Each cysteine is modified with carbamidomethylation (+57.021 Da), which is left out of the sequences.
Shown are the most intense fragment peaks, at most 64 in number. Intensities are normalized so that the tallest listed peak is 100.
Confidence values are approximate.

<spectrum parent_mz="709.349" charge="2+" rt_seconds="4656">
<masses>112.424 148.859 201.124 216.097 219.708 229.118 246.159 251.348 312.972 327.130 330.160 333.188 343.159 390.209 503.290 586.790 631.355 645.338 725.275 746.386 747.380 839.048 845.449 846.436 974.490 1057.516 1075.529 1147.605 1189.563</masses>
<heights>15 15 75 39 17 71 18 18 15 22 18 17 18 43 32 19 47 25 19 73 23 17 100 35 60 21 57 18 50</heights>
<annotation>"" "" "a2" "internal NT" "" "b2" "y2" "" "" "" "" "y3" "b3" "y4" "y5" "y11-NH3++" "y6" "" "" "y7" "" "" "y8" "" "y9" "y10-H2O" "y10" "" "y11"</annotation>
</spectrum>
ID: VENTEVDQLGSAR
Estimated confidence: 0.99
Could also be: none in contention
Formula: C57H96N18O24
Share of listed intensity explained: 74%
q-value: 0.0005
Order not shown by the fragments: V1-E2, A12-R13

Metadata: In terms of species, the sample is from Physcomitrium patens. Sample conditions: material: protonema; treatment: high light; time: 1 h; mixed genotypes: wild type background (plastid roGFP2 sensor line) and gr1 knockout. Enzymatic digestion was performed using trypsin. Acquisition: HCD on Q Exactive.